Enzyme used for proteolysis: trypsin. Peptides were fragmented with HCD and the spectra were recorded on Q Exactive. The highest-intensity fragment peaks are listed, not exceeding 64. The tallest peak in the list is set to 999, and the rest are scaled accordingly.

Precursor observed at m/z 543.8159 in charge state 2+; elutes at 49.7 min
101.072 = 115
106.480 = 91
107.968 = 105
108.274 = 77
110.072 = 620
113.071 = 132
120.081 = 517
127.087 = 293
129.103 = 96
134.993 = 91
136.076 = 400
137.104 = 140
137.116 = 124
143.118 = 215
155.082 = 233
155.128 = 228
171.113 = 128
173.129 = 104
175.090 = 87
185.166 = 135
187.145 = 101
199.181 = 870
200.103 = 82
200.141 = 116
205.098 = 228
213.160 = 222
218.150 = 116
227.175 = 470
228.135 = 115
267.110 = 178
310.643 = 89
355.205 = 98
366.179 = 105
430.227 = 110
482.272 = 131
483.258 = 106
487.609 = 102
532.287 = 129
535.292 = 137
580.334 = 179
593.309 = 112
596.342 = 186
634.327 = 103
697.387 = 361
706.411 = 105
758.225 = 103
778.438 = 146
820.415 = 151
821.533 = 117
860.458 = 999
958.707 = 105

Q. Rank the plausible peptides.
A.
  LIYTLQSSR[Label:13C(6)], 99%

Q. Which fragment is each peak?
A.
  101.072 Q immonium
  136.076 Y immonium
  199.181 a2
  227.175 b2
  355.205 y3
  430.227 int TLQS
  483.258 y4
  535.292 p-17^2
  596.342 y5
  697.387 y6
  860.458 y7